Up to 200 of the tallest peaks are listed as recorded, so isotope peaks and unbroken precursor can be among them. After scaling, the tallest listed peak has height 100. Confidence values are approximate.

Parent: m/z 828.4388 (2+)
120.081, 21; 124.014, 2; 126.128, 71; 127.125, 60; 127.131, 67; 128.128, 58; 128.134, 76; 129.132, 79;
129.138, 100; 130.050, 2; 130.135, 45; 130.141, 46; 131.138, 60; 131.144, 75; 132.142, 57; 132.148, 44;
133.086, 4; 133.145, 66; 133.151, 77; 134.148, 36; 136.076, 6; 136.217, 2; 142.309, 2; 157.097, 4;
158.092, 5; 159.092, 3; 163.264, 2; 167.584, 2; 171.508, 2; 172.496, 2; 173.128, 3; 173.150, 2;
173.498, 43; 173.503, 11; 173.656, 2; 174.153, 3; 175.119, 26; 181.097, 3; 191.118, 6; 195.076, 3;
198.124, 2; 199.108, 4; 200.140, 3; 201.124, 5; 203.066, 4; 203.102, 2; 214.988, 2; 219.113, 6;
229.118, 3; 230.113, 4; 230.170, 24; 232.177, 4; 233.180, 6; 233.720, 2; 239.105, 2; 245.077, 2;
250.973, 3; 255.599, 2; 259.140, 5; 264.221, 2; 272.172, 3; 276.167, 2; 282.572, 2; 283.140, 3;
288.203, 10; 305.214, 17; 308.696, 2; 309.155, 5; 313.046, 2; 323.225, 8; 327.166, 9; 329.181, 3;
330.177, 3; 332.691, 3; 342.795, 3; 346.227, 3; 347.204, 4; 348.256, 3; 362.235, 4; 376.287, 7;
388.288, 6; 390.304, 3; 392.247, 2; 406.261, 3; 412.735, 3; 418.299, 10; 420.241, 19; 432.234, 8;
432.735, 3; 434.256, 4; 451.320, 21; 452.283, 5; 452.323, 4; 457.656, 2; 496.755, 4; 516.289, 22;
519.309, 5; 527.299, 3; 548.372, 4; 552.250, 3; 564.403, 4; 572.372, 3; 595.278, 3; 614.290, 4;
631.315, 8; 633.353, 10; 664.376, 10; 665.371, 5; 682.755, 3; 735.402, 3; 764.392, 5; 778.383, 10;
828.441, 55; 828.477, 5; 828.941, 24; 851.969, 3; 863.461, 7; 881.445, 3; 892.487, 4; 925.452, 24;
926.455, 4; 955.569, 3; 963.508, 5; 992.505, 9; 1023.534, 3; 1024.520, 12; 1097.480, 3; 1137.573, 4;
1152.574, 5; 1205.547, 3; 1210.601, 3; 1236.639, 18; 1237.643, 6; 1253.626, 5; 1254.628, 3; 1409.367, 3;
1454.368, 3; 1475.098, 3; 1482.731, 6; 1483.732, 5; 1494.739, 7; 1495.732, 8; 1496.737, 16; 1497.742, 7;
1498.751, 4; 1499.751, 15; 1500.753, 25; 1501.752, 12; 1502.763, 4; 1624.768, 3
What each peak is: 175.119 is y1, 276.167 is y2, 347.204 is y3, 664.376 is y6, 332.691 is y6++, 892.487 is y8, 1023.534 is y9, 1137.573 is y10, 1236.639 is y11, 420.241 is b1, 519.309 is b2, 633.353 is b3, 764.392 is b4, 863.461 is b5, 992.505 is b6, 1210.601 is b8, 158.092 is y1-NH3, 259.140 is y2-NH3, 330.177 is y3-NH3, 392.247 is a1, 828.441 is p++, 120.081 is F immonium, 305.214 is whole tag, 126.128 is reporter, 127.125 is reporter, 127.131 is reporter, 128.128 is reporter, 128.134 is reporter, 129.132 is reporter, 129.138 is reporter, 130.135 is reporter, 130.141 is reporter, 131.138 is reporter, 131.144 is reporter, 132.142 is reporter, 132.148 is reporter, 133.145 is reporter, 133.151 is reporter, 134.148 is reporter, 828.941 is p++ iso1, 1237.643 is y11 iso1
First choice: (tmtpro)-DVNMVEFAVATR
Reliability: firm
Calculated monoisotopic mass: 1654.8673 Da; Error: -2.6 ppm; Explained intensity: 68%; Protein: Matrix remodeling-associated protein 8 (Mxra8, A0A0G2KB26); Protein positions: 386-397; Neutral mass: 1654.863 Da; Order taken from the database: F7-A8

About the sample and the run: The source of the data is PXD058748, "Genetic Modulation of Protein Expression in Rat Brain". Sample from Rattus norvegicus. Sample details: material: whole brain. The peptides result from digestion with trypsin. Acquired on Orbitrap Fusion with HCD.